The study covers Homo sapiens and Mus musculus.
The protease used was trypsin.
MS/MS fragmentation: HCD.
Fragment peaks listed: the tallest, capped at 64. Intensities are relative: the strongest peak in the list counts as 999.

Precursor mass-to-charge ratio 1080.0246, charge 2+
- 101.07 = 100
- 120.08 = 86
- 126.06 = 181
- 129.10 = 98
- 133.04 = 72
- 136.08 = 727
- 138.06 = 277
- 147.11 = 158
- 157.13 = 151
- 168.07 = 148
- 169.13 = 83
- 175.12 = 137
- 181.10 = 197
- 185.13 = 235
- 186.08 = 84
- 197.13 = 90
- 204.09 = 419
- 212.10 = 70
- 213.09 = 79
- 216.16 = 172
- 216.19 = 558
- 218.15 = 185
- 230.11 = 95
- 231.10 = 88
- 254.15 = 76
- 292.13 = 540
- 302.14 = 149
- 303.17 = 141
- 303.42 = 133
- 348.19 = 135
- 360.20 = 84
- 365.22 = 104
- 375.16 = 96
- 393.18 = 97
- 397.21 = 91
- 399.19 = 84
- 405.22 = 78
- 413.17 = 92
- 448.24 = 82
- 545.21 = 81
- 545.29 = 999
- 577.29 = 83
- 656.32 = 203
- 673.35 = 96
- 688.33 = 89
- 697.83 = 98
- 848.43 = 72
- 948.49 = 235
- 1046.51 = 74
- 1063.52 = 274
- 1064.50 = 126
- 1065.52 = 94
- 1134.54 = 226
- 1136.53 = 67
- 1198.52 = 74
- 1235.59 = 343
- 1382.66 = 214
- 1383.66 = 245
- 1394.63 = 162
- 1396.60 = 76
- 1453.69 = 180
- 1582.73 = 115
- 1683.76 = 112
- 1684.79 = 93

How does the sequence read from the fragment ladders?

Neutral mass 2158.035 Da (precursor m/z 1080.0246, 2+).

With water plus a proton (19.018) as the starting point, the y ladder from the C-terminus reads:
y1 147.11: +128.09 = K
y2 218.15: +71.04 = A
y4 448.24: +230.09 = a gap, perhaps E + T, or M + V
y5 545.29: +97.05 = P
y6 673.35: +128.06 = Q
y8 948.49: +275.14 = a gap, perhaps F + Q, or K + M(+15.99)
y9 1063.52: +115.03 = D
y10 1134.54: +71.02 = A
y11 1235.59: +101.05 = T
y12 1382.66: +147.07 = F
y13 1453.69: +71.03 = A
y14 1582.73: +129.04 = E
y15 1683.76: +101.03 = T
Last y ion to whole peptide (MH+): 475.28 = a gap of unknown composition

b-ion ladder, read starting at the N-terminus, from a single proton (1.007):
b2 185.13: +184.12 = a gap, perhaps A + L/I
b3 348.19: +163.06 = Y
b5 577.29: +229.10 = a gap, perhaps Q + T

b 348.19 plus y 1683.76 differs from the neutral mass plus two protons by 128.10 = Q

Together the steps give [gap 184.12]YQTEAFTAD[gap 275.14]QP[gap 230.09]AK, with each open stretch written as its mass.

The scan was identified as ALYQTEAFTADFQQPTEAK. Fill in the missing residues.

AL accounts for the 184.12 gap (calc. 184.121).
FQ accounts for the 275.14 gap (calc. 275.127).
TE accounts for the 230.09 gap (calc. 230.090).
The whole peptide comes to 2158.022 Da, against 2158.035 measured.

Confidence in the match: 0.99
Labelled peaks: imm(Q) 101.07 | imm(F) 120.08 | y(1)-H2O 129.10 | imm(Y) 136.08 | y(1) 147.11 | a(2) 157.13 | b(2) 185.13 | internal QT-H2O 212.10 | internal TE-H2O 213.09 | y(2) 218.15 | internal QT 230.11 | internal TE 231.10 | internal YQ 292.13 | internal TEA 302.14 | b(3) 348.19 | internal YQT-H2O 375.16 | internal YQT 393.18 | internal PTEA 399.19 | internal LYQ 405.22 | y(4) 448.24 | y(5) 545.29 | b(5) 577.29 | y(6)-NH3 656.32 | y(6) 673.35 | b(6)-H2O 688.33 | y(8) 948.49 | y(9) 1063.52 | y(10) 1134.54 | y(11) 1235.59 | y(12) 1382.66 | y(12) 13C 1383.66 | y(13) 1453.69 | y(14) 1582.73 | y(15) 1683.76